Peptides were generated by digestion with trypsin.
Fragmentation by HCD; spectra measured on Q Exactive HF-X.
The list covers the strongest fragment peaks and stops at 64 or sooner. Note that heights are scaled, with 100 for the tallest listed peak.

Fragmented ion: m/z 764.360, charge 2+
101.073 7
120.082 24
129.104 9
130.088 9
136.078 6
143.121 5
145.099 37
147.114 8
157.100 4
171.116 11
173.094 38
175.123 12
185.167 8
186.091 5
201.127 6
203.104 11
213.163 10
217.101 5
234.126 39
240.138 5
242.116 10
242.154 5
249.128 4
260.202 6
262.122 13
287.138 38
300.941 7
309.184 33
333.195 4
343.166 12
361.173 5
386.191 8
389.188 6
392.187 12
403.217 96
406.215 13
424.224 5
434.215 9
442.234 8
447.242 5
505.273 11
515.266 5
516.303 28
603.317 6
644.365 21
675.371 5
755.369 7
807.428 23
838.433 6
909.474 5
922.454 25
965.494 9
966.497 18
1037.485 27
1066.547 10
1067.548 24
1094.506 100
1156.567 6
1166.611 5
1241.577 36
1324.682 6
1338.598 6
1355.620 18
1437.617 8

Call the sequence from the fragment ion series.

A neutral mass of 1526.705 Da follows from the precursor at m/z 764.360 with charge 2+.

y series (read from the C-terminus; start 19.018, water plus a proton):
y1 175.123: +156.105 = R
y3 403.217: +228.094 = a gap, perhaps D + L/I, or E + V, or M + P, or N + N
y4 516.303: +113.086 = L/I
y5 644.365: +128.062 = Q
y6 807.428: +163.063 = Y
y7 922.454: +115.026 = D
y8 1037.485: +115.031 = D
y9 1094.506: +57.021 = G
y10 1241.577: +147.071 = F
y11 1355.620: +114.043 = N
MH+ - last y ion: 172.09 = a gap, perhaps A + T

b series (read from the N-terminus; start 1.007, a proton):
b2 173.094: +172.087 = a gap, perhaps A + T
b3 287.138: +114.044 = N

That gives [gap 172.087]NFGDDYQL[gap 228.094]R; these steps do not settle the rest. L stands for leucine or isoleucine, which have the same mass.

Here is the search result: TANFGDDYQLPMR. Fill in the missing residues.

172.087: TA, 172.085 by calculation
228.094: PM, 228.093 by calculation
Peptide mass: 1526.682 Da (calculated).

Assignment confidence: almost certain
Assignments: immonium Q 101.073, immonium F 120.082, immonium Y 136.078, a2 145.099, b2 173.094, y1 175.123, int(AN) 186.091, int(NF-28) 234.126, int(QL) 242.154, int(NF) 262.122, b3 287.138, y3-17 386.191, y3 403.217, y4 516.303, y5 644.365, y6 807.428, y7 922.454, y8 1037.485, y9 1094.506, y10 1241.577, y11-17 1338.598, y11 1355.620